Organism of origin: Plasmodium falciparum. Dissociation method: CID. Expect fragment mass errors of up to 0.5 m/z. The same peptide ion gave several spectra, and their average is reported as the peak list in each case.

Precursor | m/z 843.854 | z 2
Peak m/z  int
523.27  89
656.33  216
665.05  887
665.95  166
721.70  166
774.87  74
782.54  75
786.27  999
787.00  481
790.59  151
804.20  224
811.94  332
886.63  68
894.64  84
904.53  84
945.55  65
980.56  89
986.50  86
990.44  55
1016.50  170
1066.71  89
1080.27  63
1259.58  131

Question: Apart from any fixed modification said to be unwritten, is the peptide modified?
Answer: Yes, it bears phosphorylation on S3.

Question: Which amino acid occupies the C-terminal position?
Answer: That is lysine (K).

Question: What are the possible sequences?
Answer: FLS[Phospho]NELNEHNMMK (prob. 99%)

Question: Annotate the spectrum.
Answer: 665.05 y11-H3PO4^2+, 656.33 b11-H3PO4^2+, 1016.50 y8, 721.70 y12-H3PO4^2+ or b12-H3PO4^2+, 1259.58 y10, 1066.71 b9-H3PO4, 523.27 y4